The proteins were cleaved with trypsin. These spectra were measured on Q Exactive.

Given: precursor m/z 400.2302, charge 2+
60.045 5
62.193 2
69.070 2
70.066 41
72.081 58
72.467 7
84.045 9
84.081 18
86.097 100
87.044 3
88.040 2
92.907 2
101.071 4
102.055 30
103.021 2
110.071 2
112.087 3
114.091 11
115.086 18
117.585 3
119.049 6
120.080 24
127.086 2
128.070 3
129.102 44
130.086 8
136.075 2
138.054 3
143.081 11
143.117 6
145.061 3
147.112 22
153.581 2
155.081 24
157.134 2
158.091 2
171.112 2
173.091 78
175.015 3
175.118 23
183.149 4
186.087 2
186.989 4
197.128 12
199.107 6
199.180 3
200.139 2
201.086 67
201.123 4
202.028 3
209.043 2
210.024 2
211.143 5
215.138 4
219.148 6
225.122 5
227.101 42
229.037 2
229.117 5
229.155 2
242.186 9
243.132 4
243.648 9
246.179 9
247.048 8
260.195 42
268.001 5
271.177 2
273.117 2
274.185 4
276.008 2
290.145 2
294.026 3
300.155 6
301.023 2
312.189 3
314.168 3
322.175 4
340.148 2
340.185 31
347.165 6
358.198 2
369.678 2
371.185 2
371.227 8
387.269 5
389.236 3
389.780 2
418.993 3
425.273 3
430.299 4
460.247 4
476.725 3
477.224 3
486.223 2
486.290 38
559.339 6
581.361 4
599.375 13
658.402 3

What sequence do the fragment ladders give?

The precursor ion at m/z 400.2302 carries charge 2+, so its neutral mass is 798.446 Da.

We read the y series from the C-terminus, starting from water plus a proton (19.018):
y1 147.112: +128.094 = K
y2 260.195: +113.083 = L/I
y3 389.236: +129.041 = E
y4 486.290: +97.054 = P
y5 599.375: +113.085 = L/I
Subtract the last y ion from the whole peptide (MH+): 200.08 = a gap that may be A + E, or C + P (this step gives no order)

b ladder from the N-terminus, baseline proton = 1.007:
b2 201.086: +200.079 = a gap that may be A + E, or C + P (this step gives no order)
b3 314.168: +113.082 = L/I

Partial sequence: [gap 200.079]LPELK. L = Leu or Ile.

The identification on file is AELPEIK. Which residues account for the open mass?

AE accounts for the 200.079 gap (calc. 200.080).
Total: 798.449 Da calculated, 798.446 Da from the precursor.

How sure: 0.99
Peaks accounted for:
147.112: y1
260.195: y2
389.236: y3
486.290: y4
243.648: y4++
599.375: y5
201.086: b2
314.168: b3
129.102: y1-H2O
130.086: y1-NH3
242.186: y2-H2O
371.227: y3-H2O
581.361: y5-H2O
173.091: a2
183.149: int LP-CO
199.107: int PE-CO
211.143: int LP
215.138: int EL-CO
225.122: int EL-H2O
227.101: int PE
243.132: int EL
322.175: int ELP-H2O
340.185: int ELP
70.066: immonium P
84.045: immonium E-H2O
84.081: immonium K-NH3
86.097: immonium L/I
102.055: immonium E